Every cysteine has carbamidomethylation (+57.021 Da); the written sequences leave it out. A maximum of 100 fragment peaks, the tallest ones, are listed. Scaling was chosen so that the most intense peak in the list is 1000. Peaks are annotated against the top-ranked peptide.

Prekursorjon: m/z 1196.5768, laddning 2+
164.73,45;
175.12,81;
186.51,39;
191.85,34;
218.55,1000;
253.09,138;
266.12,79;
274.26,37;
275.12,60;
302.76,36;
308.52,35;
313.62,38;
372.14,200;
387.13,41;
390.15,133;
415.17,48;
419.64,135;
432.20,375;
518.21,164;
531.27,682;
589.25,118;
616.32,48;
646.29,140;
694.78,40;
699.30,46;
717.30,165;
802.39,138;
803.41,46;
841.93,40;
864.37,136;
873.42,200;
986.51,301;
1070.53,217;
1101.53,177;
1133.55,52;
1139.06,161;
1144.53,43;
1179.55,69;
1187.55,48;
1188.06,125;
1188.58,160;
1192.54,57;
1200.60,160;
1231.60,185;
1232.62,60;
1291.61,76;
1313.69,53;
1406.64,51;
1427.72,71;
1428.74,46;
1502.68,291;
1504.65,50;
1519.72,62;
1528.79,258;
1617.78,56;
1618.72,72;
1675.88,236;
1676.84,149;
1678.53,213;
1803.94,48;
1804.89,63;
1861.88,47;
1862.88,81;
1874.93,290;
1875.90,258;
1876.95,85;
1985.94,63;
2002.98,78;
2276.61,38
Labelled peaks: 531.27 is y4; 432.20 is y3; 986.51 is y9; 1502.68 is b13-NH3; 1874.93 is y17; 1528.79 is y14; 1070.53 is y19^2; 372.14 is b3-H2O; 873.42 is y8; 1101.53 is y10; 717.30 is b6; 518.21 is b4; 1139.06 is y20^2; 1200.60 is y11; 646.29 is y5; 802.39 is y7; 253.09 is b2; 864.37 is b7; 390.15 is b3; 1188.06 is precursor-NH3^2; 589.25 is b5; 175.12 is y1; 1862.88 is b17+i; 266.12 is int(HQ); 2002.98 is y18; 1291.61 is b11; 1427.72 is y13; 1985.94 is y18-NH3; 1519.72 is b13; 275.12 is int(HH); 1192.54 is b10; 1313.69 is y12; 1406.64 is b12; 415.17 is y3-NH3; 1861.88 is b17; 699.30 is b6-H2O
Match: DHHQAQFTNLVDIAGVDVPCR
Confidence: almost certain, 99%
Modifications: only the fixed ones
Elemental formula: C102H158N32O33S
Calculated mass: 2391.1390 Da
Precursor mass error: +0.0 ppm
Bonds covered: 18 of 20
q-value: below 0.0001
Species: Drosophila melanogaster
Measured neutral mass: 2391.139 Da

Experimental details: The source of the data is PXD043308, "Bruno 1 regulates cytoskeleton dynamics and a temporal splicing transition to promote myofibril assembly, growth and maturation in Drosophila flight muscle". Species of origin: Drosophila melanogaster. Recorded for this sample: material: flight muscle. Proteins were proteolysed with trypsin. MS instrument: Q Exactive HF | fragmentation: HCD.